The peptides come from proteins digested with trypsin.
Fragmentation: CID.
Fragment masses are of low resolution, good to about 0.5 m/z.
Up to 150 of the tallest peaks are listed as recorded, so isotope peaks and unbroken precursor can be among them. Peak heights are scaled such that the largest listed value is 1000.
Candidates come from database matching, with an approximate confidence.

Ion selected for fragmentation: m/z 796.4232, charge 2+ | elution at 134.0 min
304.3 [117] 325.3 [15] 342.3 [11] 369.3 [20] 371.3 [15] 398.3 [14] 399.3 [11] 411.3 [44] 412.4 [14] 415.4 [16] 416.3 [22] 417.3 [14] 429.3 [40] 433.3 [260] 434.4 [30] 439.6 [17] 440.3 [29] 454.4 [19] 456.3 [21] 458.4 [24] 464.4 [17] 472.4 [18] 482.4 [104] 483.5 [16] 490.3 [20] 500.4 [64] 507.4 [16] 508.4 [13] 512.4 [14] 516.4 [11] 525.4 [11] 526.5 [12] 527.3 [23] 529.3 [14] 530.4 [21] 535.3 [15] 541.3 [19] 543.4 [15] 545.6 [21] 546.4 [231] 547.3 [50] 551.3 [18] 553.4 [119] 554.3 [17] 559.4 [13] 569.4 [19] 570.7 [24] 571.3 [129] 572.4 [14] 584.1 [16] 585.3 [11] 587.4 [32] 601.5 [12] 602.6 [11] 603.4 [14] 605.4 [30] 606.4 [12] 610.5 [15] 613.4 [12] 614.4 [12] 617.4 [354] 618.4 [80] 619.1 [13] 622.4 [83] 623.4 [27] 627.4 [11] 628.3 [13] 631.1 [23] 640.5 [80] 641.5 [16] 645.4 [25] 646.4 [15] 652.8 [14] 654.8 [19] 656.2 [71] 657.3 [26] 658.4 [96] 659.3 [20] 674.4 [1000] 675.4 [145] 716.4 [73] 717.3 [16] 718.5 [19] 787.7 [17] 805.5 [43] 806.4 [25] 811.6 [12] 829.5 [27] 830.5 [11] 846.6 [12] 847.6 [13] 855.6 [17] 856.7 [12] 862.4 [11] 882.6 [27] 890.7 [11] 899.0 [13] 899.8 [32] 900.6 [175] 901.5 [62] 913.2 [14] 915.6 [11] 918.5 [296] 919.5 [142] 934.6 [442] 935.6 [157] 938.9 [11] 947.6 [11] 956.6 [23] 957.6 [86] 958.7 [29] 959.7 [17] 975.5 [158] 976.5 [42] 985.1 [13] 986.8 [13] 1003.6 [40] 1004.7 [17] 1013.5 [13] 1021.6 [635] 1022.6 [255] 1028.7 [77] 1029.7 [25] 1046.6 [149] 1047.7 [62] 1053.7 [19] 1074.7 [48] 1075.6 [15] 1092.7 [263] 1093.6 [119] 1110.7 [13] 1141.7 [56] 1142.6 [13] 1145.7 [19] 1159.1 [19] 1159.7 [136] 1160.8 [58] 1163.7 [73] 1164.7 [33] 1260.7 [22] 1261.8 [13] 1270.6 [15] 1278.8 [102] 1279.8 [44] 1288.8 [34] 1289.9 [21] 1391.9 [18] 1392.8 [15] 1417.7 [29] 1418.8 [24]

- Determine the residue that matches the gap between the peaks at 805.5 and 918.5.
  The peaks are 113.0 apart, matching leucine or isoleucine (L/I) with residue mass 113.1.

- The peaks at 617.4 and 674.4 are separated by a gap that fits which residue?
  gap=57.0; residue=glycine (G); residue mass=57.0

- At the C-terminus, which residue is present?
  R, arginine.

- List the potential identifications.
  SLLDAASFIGAIEER
Match confidence: 99%

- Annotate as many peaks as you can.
  304.3 y2; 411.3 b4-H2O; 412.4 b4-H2O iso1; 416.3 y3-NH3; 429.3 b4; 433.3 y3; 434.4 y3 iso1; 482.4 b5-H2O; 483.5 b5-H2O iso1; 500.4 b5; 546.4 y4; 547.3 y4 iso1; 553.4 b6-H2O; 554.3 b6-H2O iso1; 571.3 b6; 572.4 b6 iso1; 617.4 y5; 618.4 y5 iso1; 658.4 b7; 659.3 b7 iso1; 674.4 y6; 675.4 y6 iso1; 805.5 b8; 806.4 b8 iso1; 900.6 b9-H2O; 901.5 b9-H2O iso1; 918.5 b9; 919.5 b9 iso1; 934.6 y8; 935.6 y8 iso1; 957.6 b10-H2O; 958.7 b10-H2O iso1; 975.5 b10; 976.5 b10 iso1; 1003.6 y9-H2O; 1004.7 y9-H2O iso1; 1021.6 y9; 1022.6 y9 iso1; 1028.7 b11-H2O; 1029.7 b11-H2O iso1; 1046.6 b11; 1047.7 b11 iso1; 1074.7 y10-H2O; 1092.7 y10; 1093.6 y10 iso1; 1141.7 b12-H2O; 1142.6 b12-H2O iso1; 1159.7 b12; 1160.8 b12 iso1; 1163.7 y11; 1164.7 y11 iso1; 1278.8 y12; 1279.8 y12 iso1; 1288.8 b13; 1289.9 b13 iso1; 1417.7 b14; 1418.8 b14 iso1

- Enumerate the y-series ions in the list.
  y2, y3, y4, y5, y6, y8, y9, y10, y11 and y12.

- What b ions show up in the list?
  b4, b5, b6, b7, b8, b9, b10, b11, b12, b13 and b14.